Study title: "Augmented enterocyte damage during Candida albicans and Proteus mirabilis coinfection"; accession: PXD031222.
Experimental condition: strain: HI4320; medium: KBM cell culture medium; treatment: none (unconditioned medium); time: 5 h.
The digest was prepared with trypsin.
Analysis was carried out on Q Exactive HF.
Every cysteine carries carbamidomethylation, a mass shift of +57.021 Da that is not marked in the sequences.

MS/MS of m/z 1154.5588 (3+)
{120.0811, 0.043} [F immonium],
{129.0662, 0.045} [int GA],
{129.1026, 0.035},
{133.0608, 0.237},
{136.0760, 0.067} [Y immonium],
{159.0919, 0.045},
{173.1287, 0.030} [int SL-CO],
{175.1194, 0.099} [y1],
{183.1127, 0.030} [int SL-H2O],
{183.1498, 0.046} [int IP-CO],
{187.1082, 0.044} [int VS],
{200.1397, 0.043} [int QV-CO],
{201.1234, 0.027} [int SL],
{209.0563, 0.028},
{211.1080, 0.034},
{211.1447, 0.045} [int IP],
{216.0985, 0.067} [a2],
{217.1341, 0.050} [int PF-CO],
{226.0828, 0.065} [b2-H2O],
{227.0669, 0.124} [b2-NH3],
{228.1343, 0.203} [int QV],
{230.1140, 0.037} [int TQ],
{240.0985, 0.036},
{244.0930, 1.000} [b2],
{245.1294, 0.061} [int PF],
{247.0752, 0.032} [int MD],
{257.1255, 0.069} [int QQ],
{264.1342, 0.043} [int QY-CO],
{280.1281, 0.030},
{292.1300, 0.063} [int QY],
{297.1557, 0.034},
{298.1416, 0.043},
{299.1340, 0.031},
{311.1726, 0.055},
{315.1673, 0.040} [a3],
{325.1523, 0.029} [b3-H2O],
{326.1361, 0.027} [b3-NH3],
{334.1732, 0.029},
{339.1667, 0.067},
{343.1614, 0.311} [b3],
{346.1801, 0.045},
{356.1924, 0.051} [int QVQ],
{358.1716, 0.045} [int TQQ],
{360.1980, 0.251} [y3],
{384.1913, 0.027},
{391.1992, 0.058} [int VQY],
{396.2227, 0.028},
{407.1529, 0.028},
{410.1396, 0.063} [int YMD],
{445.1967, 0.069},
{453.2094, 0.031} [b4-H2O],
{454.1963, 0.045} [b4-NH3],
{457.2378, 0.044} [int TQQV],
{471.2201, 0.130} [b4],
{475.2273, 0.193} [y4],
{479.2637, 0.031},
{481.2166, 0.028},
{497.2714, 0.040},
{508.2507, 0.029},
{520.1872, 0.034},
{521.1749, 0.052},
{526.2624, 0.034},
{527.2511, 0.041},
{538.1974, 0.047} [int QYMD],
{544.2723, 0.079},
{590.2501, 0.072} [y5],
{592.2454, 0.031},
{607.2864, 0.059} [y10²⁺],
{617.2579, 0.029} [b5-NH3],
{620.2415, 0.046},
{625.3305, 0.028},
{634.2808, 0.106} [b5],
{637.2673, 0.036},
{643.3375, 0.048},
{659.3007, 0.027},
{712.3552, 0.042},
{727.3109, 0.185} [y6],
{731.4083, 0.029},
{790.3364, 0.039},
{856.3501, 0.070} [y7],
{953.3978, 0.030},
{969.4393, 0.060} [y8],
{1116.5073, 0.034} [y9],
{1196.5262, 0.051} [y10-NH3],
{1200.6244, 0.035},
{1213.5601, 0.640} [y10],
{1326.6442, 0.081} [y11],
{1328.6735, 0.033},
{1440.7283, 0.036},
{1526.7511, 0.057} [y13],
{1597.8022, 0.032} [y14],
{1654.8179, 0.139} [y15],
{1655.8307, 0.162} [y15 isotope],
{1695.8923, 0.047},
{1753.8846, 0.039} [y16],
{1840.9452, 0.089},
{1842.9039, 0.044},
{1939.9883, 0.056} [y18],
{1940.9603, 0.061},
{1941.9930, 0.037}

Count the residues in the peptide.
Number of residues: 31.

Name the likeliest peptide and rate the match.
DQVQYMDVSTQQVVSVGASLIPFLEHDDANR 0.99

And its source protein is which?
DNA-directed RNA polymerase subunit beta (rpoB, B4EYU9, Proteus mirabilis), residues 648 to 678.

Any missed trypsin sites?
Missed sites: 0.

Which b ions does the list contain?
b2, b3, b4 and b5.

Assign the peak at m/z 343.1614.
At m/z 343.1614: b3, corresponding to the first 3 residues (DQV), charge 1+.